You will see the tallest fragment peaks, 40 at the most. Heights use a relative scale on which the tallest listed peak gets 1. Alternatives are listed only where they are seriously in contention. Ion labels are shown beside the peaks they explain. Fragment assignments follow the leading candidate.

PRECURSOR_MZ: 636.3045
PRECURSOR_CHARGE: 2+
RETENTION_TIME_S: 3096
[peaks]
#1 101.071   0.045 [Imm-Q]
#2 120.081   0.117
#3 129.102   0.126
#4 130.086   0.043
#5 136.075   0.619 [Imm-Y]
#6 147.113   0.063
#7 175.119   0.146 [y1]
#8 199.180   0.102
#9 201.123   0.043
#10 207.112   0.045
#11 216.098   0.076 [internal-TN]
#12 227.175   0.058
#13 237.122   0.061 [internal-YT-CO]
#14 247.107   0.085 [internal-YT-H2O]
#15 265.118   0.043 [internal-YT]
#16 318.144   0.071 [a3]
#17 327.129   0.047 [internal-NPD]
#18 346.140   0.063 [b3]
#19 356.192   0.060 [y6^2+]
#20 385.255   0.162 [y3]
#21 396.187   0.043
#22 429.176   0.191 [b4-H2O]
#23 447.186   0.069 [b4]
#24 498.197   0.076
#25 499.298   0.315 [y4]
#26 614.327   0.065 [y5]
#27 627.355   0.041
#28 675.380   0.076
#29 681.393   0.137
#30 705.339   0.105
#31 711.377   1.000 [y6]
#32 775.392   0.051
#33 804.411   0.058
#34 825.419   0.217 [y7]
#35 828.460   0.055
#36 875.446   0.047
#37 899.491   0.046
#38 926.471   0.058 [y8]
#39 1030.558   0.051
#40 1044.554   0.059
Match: (pyro)-QAYTNPDNPLR
Reliability: near certain
Molecular formula: C55H82N16O19 | Monoisotopic mass: 1270.5942 Da | Precursor mass error: +0.2 ppm | Intensity explained: 70% | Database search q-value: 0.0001 | Observed mass: 1270.594 Da | Stretches of unproven order: Q1-Y3, P9-L10

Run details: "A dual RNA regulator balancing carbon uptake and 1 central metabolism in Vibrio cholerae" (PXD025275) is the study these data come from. Organism(s): Vibrio cholerae O1 biovar El Tor str. N16961. Digest: trypsin. Fragmentation was carried out by HCD, with Q Exactive Plus as the instrument.